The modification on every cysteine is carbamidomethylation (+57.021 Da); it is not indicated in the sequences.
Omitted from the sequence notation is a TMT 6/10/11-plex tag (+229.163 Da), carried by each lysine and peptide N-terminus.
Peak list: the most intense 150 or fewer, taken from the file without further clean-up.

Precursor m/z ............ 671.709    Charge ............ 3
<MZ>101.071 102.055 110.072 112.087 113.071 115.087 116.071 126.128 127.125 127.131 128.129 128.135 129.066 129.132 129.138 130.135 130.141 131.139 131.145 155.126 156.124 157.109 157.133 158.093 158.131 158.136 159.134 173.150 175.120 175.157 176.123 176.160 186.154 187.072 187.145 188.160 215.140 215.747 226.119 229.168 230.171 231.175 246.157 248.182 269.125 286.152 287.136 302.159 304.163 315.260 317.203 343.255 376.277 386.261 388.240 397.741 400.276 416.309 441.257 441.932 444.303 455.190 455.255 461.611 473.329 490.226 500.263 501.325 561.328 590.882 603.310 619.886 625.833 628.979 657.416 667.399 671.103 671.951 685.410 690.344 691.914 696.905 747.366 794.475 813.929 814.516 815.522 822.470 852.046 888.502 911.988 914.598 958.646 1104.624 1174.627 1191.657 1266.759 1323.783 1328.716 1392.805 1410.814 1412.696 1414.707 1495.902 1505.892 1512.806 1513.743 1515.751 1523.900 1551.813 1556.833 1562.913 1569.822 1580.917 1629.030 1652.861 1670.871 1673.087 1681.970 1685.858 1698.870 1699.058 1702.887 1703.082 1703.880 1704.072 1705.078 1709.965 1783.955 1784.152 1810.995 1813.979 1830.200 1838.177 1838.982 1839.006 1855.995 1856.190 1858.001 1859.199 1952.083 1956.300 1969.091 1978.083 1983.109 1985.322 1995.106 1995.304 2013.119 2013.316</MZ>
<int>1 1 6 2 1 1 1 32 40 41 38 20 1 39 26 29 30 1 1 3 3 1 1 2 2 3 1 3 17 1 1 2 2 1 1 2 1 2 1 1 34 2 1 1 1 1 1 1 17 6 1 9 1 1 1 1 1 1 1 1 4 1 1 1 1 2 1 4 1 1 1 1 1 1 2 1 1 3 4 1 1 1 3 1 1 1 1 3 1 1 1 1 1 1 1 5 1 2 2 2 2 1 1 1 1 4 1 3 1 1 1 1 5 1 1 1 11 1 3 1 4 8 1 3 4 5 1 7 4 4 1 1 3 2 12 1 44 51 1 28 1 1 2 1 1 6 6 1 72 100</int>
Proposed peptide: LTGPSHSKGSLGEER [firm, 99%]
Mods: only the fixed ones
Formula: C80[13C]8H147N23[15N]2O28
Matched intensity: 61%
Bonds covered: 13 of 14
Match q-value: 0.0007
Protein's organism: Homo sapiens
Precursor neutral mass: 2012.105 Da
Annotated peaks: {"2013.119": "precursor+", "127.131": "reporter ion", "127.125": "reporter ion", "129.132": "reporter ion", "128.129": "reporter ion", "230.171": "tag ion", "126.128": "reporter ion", "130.141": "reporter ion", "130.135": "reporter ion", "129.138": "reporter ion", "128.135": "reporter ion", "304.163": "y2+", "175.120": "y1+", "1670.871": "y14+", "343.255": "b1+", "1709.965": "b13+", "110.072": "immonium H", "315.260": "a1+", "1569.822": "y13+", "1191.657": "y9+", "444.303": "b2+", "685.410": "b5+", "501.325": "b3+", "1512.806": "y12+", "1681.970": "a13+", "747.366": "y7+", "822.470": "b6+", "1328.716": "y10+", "1410.814": "b10+", "1392.805": "b10-H2O+", "657.416": "a5+", "1323.783": "b9+", "158.093": "y1-NH3+", "231.175": "tag ion isotope", "112.087": "immonium R-NH3", "490.226": "y4+", "1104.624": "y8+", "794.475": "a6+", "287.136": "y2-NH3+", "1551.813": "y13-H2O+", "1580.917": "b12+", "131.139": "reporter ion", "603.310": "y5+", "1652.861": "y14-H2O+", "1523.900": "b11+", "1505.892": "b11-H2O+", "1266.759": "b8+", "1839.006": "b14+", "1562.913": "b12-H2O+", "102.055": "immonium E", "690.344": "y6+", "455.255": "b7++", "176.123": "y1+ isotope", "667.399": "b5-H2O+", "157.109": "y1-H2O+", "416.309": "a2+", "286.152": "y2-H2O+", "302.159": "y5++", "473.329": "a3+", "131.145": "reporter ion", "696.905": "b10-H2O++", "1495.902": "a11+", "1174.627": "y9-NH3+"}

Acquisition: The biological source of the sample is Homo sapiens. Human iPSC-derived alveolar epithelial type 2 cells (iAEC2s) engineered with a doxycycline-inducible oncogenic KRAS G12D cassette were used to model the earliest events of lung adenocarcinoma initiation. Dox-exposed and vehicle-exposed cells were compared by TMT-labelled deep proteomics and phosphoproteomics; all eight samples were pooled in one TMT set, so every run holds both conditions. The sample: strain: iPSC line with NKX2-1 GFP and SFTPC tdTomato reporters; material: iPSC-derived alveolar epithelial type 2 cells; genotype: doxycycline-inducible KRAS G12D in AAVS1; extract: whole proteome; tmt mix: doxycycline vs vehicle. Proteolytic enzyme: trypsin. The mass spectrometer used for acquisition was Q Exactive HF-X. Note that fragments of known charge are reported as if singly charged.